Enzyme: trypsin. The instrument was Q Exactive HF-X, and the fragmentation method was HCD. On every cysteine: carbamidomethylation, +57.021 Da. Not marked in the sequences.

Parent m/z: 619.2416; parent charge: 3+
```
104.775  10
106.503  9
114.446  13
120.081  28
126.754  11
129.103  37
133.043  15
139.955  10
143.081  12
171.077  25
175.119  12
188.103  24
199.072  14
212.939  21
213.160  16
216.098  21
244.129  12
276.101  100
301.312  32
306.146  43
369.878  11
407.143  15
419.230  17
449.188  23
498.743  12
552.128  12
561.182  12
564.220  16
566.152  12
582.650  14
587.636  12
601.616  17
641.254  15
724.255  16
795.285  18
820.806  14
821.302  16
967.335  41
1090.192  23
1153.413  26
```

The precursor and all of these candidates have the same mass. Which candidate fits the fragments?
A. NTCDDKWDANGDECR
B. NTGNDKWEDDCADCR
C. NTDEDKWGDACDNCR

Option C.

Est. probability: 99%
Peak identities: 133.04 -> C(cam) immonium | 175.12 -> y(1) | 188.10 -> a(2) | 199.07 -> b(2)-NH3 | 216.10 -> b(2) | 449.19 -> y(3) | 564.22 -> y(4) | 641.25 -> y(10)²⁺ | 724.26 -> y(5) | 795.29 -> y(6) | 820.81 -> y(13)²⁺ | 821.30 -> y(13)²⁺ iso1 | 967.34 -> y(8) | 1153.41 -> y(9)